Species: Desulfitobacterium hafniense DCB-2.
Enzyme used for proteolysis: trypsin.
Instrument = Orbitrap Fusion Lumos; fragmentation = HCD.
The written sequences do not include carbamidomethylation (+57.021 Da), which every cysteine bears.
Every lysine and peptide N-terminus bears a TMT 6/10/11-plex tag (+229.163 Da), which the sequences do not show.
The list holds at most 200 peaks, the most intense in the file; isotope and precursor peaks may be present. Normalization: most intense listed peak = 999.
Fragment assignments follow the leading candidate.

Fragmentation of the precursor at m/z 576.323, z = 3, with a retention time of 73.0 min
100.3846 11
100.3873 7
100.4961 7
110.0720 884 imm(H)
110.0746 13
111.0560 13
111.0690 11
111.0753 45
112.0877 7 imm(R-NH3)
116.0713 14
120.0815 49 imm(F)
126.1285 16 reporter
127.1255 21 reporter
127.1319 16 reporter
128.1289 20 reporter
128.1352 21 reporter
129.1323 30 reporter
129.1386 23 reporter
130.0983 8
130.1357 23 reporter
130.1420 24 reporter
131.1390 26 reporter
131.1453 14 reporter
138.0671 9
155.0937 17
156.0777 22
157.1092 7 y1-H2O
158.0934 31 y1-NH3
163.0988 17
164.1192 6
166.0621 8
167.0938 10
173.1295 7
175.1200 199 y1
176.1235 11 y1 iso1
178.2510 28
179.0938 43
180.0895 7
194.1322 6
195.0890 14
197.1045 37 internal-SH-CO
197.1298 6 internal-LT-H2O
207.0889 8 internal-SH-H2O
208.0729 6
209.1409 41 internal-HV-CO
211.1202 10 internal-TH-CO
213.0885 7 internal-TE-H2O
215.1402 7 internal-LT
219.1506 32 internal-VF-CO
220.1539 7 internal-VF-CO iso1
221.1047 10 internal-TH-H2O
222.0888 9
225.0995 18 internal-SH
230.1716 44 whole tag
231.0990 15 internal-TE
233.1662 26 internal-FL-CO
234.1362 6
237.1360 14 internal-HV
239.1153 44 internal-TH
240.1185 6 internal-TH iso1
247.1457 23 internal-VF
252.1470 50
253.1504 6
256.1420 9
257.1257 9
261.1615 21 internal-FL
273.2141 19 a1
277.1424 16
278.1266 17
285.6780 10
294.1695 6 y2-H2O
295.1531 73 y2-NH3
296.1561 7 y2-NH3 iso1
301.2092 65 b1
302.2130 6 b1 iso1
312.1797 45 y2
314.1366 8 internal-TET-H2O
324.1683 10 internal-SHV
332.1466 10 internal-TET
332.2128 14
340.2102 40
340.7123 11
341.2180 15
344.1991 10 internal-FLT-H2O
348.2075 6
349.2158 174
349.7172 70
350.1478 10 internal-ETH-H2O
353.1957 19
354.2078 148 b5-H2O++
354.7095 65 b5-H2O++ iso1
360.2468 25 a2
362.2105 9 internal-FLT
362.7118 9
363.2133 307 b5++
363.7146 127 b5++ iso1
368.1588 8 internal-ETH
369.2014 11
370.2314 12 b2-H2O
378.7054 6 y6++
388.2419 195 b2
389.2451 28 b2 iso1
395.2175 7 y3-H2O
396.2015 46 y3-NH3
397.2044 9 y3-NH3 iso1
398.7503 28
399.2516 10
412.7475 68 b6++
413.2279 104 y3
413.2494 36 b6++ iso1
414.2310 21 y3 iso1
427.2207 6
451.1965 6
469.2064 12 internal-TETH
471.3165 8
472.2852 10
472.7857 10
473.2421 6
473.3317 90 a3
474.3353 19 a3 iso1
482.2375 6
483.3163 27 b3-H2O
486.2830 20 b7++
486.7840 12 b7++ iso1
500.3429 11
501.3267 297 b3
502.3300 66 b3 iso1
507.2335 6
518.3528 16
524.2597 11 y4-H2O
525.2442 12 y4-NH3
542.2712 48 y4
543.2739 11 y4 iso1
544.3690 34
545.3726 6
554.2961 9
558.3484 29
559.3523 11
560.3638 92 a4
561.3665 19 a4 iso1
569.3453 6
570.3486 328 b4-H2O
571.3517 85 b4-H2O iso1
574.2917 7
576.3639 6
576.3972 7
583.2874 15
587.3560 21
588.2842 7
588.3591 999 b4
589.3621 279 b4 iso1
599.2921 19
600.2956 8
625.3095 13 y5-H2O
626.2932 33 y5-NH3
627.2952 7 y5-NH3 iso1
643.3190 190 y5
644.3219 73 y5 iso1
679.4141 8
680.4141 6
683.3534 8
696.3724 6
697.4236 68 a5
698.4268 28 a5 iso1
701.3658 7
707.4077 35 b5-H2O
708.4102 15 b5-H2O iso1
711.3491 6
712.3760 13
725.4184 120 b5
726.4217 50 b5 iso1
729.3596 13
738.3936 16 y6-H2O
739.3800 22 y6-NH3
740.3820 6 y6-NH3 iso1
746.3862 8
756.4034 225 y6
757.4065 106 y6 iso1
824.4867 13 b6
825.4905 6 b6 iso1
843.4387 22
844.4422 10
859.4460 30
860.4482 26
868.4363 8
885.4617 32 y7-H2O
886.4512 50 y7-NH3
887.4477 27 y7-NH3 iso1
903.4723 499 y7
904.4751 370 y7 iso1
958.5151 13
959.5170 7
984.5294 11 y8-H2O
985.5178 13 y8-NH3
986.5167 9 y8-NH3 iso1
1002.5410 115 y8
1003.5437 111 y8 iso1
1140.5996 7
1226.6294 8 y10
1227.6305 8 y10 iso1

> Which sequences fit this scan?
ASISHVFLTETHR
Assignment confidence: very strong, 99%
Close rivals: none

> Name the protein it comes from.
ATP-dependent helicase/deoxyribonuclease subunit B (addB, B8FXD8), residues 265 to 277.